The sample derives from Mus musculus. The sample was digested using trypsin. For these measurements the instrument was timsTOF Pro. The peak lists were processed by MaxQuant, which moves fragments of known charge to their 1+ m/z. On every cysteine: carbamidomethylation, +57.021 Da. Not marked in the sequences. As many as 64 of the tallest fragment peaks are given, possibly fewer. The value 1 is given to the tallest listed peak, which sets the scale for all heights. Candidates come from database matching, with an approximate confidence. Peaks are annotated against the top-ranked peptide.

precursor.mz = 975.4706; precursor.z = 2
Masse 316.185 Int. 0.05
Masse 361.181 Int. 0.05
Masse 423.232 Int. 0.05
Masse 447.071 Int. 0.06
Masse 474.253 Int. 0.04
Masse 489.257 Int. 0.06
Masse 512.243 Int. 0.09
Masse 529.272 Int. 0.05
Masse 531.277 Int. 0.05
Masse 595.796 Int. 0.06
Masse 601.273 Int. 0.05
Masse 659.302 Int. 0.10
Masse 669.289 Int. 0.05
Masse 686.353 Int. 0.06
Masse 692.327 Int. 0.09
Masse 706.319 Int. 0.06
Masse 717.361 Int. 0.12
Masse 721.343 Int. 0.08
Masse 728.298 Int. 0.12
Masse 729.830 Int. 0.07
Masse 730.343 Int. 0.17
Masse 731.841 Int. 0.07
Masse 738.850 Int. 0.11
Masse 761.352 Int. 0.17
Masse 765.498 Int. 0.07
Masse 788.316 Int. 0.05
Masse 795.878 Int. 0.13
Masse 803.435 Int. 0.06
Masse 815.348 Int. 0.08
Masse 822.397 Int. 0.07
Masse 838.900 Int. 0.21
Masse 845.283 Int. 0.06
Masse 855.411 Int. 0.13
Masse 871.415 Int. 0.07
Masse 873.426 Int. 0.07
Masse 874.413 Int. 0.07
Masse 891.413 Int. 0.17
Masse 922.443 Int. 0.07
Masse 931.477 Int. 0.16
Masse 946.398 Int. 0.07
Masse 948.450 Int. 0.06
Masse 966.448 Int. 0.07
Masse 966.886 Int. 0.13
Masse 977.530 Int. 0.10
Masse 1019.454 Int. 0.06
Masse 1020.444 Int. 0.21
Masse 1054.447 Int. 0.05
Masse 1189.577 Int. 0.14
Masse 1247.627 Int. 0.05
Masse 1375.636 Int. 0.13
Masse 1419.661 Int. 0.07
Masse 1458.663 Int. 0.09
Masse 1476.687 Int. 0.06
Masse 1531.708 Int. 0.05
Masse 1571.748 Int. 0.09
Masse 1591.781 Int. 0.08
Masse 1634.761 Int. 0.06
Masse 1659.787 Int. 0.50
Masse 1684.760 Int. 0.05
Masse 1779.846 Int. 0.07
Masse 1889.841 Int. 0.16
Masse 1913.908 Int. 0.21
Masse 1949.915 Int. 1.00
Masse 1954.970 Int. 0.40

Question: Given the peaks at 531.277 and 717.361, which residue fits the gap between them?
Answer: They sit 186.084 apart, and that matches tryptophan (W) (residue mass 186.079).

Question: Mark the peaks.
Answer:
y5	474.253
y10	1019.454
y12 +WK[+86.0368]	1419.661
y14 +SQ	1634.761
b3 +TIT	316.185
b5 +SQ	531.277
b6 +W	717.361
b7 +K[+86.0368]	931.477
b9 +EE	1189.577
b11 +DA	1375.636
b12 +T	1476.687
b12++	738.850
b14++ +LS	838.900
b12-H2O	1458.663
b12-H2O++	729.830
b12-NH3++	730.343
b13-H2O	1571.748
b14-NH3	1659.787
b15-H2O++	873.426
b16-NH3++	922.443
prec-H2O++	966.448
WK[+86.0368]EE internal	659.302

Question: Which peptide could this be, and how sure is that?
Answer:
1. TITSQWK[+86.0368]EEDATLSSPA: 90%

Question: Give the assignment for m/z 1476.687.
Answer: The ion b12 gives the peak at m/z 1476.687; it corresponds to the first 12 residues (TITSQWKEEDAT), charge 1+.